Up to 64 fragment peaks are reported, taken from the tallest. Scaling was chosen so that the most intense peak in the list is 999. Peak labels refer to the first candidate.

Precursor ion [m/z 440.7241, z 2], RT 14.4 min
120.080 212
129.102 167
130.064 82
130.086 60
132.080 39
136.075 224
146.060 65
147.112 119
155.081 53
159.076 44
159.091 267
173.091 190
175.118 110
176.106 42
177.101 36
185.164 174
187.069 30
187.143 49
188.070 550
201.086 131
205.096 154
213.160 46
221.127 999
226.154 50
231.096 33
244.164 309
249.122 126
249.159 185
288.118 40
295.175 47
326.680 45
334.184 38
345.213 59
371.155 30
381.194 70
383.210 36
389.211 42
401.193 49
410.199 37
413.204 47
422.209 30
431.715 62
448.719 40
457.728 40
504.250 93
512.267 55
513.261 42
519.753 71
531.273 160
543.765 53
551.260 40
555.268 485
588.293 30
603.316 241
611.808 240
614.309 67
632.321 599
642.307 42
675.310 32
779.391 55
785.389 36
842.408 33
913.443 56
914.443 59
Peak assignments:
147.11,y1
244.16,y2
345.21,y3
531.27,y5
632.32,y6
779.39,y7
249.12,b2
129.10,y1-18
130.09,y1-17
226.15,y2-18
513.26,y5-18
614.31,y6-18
381.19,y7-18^2
221.13,a2
431.72,p-18^2
288.12,int(TGE)
120.08,Imm-F
Assignment: TFTGETPK, firm
PTMs: none
Molecular formula: C39H61N9O14
Theoretical neutral mass: 879.4338 Da
Error: -0.2 ppm
Explained intensity: 41%
Bonds covered: 6 of 7
From protein: Serine/threonine-protein kinase max-2 (max-2, G5EGQ3)
Protein's organism: Caenorhabditis elegans

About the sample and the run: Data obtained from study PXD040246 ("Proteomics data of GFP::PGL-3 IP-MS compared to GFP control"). In terms of species, the sample is from Caenorhabditis elegans. Experimental condition: material: embryos; treatment: heat stress (26 °C); extract: GFP-Trap immunoprecipitation. For digestion, trypsin was used. Measured on Orbitrap Exploris 480 (HCD).